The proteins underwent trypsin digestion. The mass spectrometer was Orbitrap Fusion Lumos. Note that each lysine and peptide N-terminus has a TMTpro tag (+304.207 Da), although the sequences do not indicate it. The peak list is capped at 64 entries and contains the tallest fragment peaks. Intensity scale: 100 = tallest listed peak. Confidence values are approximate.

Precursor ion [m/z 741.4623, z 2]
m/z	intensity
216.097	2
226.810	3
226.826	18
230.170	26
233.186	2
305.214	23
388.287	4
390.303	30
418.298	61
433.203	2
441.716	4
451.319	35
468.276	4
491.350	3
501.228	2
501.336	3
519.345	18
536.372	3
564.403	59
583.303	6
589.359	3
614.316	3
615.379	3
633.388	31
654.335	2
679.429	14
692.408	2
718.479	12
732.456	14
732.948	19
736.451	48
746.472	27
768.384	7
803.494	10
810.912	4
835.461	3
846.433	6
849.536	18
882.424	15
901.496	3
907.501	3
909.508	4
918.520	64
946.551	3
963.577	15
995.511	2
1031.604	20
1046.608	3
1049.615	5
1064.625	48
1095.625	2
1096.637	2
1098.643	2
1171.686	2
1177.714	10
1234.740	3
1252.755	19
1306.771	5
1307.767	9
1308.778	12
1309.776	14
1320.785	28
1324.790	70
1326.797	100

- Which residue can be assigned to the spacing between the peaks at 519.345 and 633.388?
  Between the peaks lies a gap of 114.043, matching asparagine (N), for which the residue mass is 114.043.

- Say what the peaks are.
  y1+ +K 451.319
y2+ +L 564.403
y3+ +D 679.429
y4+ +G 736.451
y5+ +L 849.536
y6+ +N 963.577
y7+ +T 1064.625
b1+ +I 418.298
b2+ +T 519.345
b3+ +N 633.388
b4+ +L 746.472
b5+ +G 803.494
b6+ +D 918.520
b7+ +L 1031.604
y6-NH3+ 946.551
y7-H2O+ 1046.608
b2-H2O+ 501.336
b3-H2O+ 615.379
b6-NH3+ 901.496
a1+ 390.303
a2+ 491.350
a4+ 718.479
precursor-H2O++ 732.456
precursor-NH3++ 732.948
int. TN 216.097
whole tag 305.214

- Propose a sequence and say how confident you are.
  ITNLGDLK
Assignment confidence: high, 99%
Competing matches: none in contention

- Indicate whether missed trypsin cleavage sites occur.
  Zero missed sites.

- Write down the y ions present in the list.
  y1, y2, y3, y4, y5, y6 and y7.

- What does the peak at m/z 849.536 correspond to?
  The signal at m/z 849.536 corresponds to y5+, namely the last 5 residues (LGDLK), charge 1+.

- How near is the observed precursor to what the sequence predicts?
  Referenced to the computed m/z of 741.4628, the error is -0.7 ppm.